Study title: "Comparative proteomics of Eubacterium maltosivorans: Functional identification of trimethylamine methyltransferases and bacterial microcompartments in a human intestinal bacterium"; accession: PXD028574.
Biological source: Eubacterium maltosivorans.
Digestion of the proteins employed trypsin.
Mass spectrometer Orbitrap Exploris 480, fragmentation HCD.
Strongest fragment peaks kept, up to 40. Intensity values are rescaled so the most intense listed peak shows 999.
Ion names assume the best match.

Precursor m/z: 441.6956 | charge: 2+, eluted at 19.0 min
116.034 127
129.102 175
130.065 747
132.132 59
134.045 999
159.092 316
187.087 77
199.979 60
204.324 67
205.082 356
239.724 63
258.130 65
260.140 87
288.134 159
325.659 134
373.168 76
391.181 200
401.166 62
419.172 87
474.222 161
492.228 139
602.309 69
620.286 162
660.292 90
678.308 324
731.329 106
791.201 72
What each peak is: 134.05 -> y1+ | 205.08 -> y2+ | 678.31 -> b5+ | 159.09 -> Imm-W | 391.18 -> b3+ | 474.22 -> b4-H2O+ | 288.13 -> TW internal | 492.23 -> b4+ | 116.03 -> y1-H2O+ | 731.33 -> b6-H2O+ | 660.29 -> b5-H2O+ | 260.14 -> b2+ | 419.17 -> MTW internal | 373.17 -> b3-H2O+ | 401.17 -> MTW-H2O internal
Likeliest peptide: KMMTWAD [almost certain, 99%]
Monoisotopic mass: 881.3775 Da; Backbone bonds with an ion: 5 of 6; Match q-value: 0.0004; Protein: Ketol-acid reductoisomerase (NADP(+)) (ilvC, A0A4P9C686); Residues: 323-329; Precursor neutral mass: 881.377 Da